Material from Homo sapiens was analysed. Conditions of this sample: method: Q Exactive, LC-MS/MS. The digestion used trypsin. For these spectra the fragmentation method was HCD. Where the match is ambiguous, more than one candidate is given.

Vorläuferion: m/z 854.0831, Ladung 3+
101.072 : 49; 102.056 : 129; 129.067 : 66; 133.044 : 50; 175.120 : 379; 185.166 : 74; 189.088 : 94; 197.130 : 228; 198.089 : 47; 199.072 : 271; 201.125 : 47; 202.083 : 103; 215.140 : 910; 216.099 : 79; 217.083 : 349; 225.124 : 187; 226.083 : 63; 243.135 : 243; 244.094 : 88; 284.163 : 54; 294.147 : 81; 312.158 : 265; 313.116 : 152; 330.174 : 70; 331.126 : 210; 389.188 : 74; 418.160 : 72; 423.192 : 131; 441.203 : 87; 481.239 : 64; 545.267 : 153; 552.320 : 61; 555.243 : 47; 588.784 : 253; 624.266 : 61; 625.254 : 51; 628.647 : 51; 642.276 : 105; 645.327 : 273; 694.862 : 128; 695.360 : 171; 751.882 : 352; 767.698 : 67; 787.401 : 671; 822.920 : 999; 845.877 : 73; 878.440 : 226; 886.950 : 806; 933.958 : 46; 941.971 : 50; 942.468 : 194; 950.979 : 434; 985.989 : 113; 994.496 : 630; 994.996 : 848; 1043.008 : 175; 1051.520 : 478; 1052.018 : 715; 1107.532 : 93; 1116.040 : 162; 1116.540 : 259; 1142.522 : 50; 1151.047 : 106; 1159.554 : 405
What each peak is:
822.920: y16++
215.140: a2
994.996: y19++ M+1
886.950: y17++
1052.018: y20++ M+1
787.401: y15++
994.496: y19++
1051.520: y20++
950.979: y18++
1159.554: y22++
175.120: y1
751.882: y14++
217.083: SE internal
645.327: y12++
199.072: SE-H2O internal
312.158: b3-H2O
1116.540: y21++ M+1
588.784: y11++
243.135: b2
878.440: y17-NH3++
331.126: SEN internal
942.468: y18-NH3++
225.124: b2-H2O
1043.008: y20-NH3++
695.360: y13++ M+1
1116.040: y21++
545.267: y10++
313.116: SEN-H2O internal
102.056: a1
694.862: y13++
985.989: y19-NH3++
1151.047: y22-NH3++
642.276: b6-H2O
202.083: NS internal
189.088: SE-CO internal
1107.532: b21++
244.094: EN internal
441.203: b4-H2O
216.099: SQ internal
418.160: SENS internal
129.067: GA internal
481.239: y8++
226.083: EN-H2O internal
133.044: immonium C(cam)
941.971: y18-H2O++
101.072: immonium Q
198.089: SQ-H2O internal
555.243: b5-H2O
201.125: LS internal
Call: ELSENSQQAANVLSGAC(cam)GLQRGDR
Assignment confidence: 0.99
Elemental formula: C101H170N36O40S
Calculated mass: 2559.2096 Da
Precursor error: +7.0 ppm
Bond coverage: 16 of 23
Source protein: Acyl-coenzyme A synthetase ACSM2A, mitochondrial (ACSM2A, Q08AH3)
Residues: 85-108
Stretches of unproven order: E1-L2, G15-A16, C17-R21, G22-D23